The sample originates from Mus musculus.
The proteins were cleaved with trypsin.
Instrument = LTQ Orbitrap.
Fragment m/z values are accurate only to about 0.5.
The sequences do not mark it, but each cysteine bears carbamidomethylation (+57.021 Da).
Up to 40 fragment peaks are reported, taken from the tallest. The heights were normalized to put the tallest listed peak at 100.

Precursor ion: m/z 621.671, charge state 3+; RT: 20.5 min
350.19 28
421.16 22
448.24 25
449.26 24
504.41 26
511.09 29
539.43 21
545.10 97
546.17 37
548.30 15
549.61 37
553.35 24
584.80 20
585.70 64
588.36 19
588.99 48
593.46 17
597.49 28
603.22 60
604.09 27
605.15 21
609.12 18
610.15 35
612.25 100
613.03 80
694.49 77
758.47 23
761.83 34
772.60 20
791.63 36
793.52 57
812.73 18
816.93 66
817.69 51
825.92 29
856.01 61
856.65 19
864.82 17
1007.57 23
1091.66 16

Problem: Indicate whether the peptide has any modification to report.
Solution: Yes, report a heavy SILAC label on K6 and a heavy SILAC label on K15.

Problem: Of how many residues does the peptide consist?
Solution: Its length is 15 residues.

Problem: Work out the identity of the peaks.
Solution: 448.24 is y7^2+ | 553.35 is b9^2+ | 588.99 is b10^2+ or y14^3+ | 758.47 is y6 | 761.83 is y12^2+ | 772.60 is b6 | 791.63 is b13^2+ | 825.92 is y13^2+ | 856.01 is b14^2+ | 1091.66 is y9

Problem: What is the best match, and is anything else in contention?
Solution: VLQCHK(+6)PVHAEYLEK(+6), probability 99%

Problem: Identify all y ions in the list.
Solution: y6, y7, y9, y12 and y13.

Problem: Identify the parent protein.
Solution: Diphosphoinositol polyphosphate phosphohydrolase 2 (Nudt4, Q8R2U6), residues 127 to 141 (shared; other genes: 1).